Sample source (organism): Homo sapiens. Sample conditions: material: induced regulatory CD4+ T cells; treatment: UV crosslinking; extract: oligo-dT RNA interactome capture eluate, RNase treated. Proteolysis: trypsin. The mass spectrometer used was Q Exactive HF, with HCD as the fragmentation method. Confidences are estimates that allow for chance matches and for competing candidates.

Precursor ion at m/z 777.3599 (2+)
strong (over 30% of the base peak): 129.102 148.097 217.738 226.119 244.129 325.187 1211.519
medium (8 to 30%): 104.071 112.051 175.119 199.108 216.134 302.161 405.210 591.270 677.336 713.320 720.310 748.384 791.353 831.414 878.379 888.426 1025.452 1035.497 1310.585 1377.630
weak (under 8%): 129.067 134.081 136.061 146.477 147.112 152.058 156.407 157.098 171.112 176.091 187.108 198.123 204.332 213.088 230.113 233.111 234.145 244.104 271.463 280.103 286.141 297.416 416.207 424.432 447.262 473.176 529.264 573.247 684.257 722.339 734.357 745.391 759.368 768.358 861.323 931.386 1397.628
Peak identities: 147.112 is y1, 234.145 is y2, 405.210 is y4, 591.270 is y6, 720.310 is y7, 791.353 is y8, 878.379 is y9, 1025.452 is y10, 1211.519 is y12, 1310.585 is y13, 1397.628 is y14, 157.098 is b1, 244.129 is b2, 529.264 is b5, 226.119 is b2-18, 325.187 is b3-18, 129.102 is a1, 216.134 is a2, 768.358 is prec-18^2, 187.108 is int. SV, 286.141 is int. VGE
Rank 1: [Carbamidomethyl]-VSVGEFSAEGEGNSK
Match confidence: high
Precursor mass error: +3.0 ppm
Bond coverage: 11 of 14
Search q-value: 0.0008
Source protein: Double-stranded RNA-binding protein Staufen homolog 2 (STAU2, Q9NUL3)
Position in protein: 243-257
Taxon: Homo sapiens